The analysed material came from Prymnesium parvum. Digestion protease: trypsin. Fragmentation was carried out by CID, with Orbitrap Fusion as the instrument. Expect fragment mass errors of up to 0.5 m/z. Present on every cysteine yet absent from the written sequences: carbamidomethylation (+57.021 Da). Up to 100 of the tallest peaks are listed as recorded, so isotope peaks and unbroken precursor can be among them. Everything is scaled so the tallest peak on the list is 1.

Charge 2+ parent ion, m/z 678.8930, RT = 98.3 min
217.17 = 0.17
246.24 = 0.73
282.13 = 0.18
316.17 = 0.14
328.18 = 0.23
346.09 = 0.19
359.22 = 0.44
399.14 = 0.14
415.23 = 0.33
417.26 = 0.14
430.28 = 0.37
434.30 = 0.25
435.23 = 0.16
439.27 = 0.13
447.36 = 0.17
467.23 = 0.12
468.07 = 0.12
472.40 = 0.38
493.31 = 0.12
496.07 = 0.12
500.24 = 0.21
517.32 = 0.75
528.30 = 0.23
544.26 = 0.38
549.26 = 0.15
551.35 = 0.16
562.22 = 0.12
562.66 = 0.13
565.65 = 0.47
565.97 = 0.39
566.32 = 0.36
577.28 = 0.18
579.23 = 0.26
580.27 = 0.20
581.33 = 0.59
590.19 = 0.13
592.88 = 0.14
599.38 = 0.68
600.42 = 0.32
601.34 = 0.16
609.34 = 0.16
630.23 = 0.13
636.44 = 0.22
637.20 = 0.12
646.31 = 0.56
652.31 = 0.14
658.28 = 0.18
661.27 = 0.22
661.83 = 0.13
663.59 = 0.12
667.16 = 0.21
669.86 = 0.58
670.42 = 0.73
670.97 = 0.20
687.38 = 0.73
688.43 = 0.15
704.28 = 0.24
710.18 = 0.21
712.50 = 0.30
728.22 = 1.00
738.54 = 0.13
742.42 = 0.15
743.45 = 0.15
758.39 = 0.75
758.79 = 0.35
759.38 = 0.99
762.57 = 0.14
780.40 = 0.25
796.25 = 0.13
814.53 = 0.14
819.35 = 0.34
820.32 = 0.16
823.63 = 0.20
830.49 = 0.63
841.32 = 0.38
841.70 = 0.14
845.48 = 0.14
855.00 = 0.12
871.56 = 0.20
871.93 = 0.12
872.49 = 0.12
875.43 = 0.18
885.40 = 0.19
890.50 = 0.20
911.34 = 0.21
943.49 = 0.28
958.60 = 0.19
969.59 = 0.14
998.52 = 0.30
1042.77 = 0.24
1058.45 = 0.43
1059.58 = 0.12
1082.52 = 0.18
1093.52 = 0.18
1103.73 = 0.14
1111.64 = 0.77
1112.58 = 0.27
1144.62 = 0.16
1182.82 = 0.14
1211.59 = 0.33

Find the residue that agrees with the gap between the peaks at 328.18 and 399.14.
A gap of 70.96 fits alanine (A), residue mass 71.04.

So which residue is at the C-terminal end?
Arginine (R)

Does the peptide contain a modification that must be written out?
None.

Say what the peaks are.
1111.64 b(11), 758.39 y(7), 246.24 y(2), 687.38 y(6), 599.38 b(6), 581.33 b(6)-H2O, 669.86 prec-H2O^2, 359.22 y(3), 472.40 y(4), 600.42 y(5), 998.52 b(10), 1112.58 b(11)+i, 328.18 b(3), 871.56 y(8), 958.60 y(9), 1144.62 y(11), 601.34 y(5)+i, 688.43 y(6)+i, 652.31 b(7)-H2O, 399.14 b(4)

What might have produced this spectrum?
VLDASIASQLLAR (0.99)

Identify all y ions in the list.
y2, y3, y4, y5, y6, y7, y8, y9 and y11.

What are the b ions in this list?
b3, b4, b6, b10 and b11.

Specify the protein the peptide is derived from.
Uncharacterized protein (AB1Y20_014625, A0AB34IDE1), residues 13 to 25.

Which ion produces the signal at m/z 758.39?
m/z 758.39, ion y(7), the last 7 residues (ASQLLAR), charge 1+.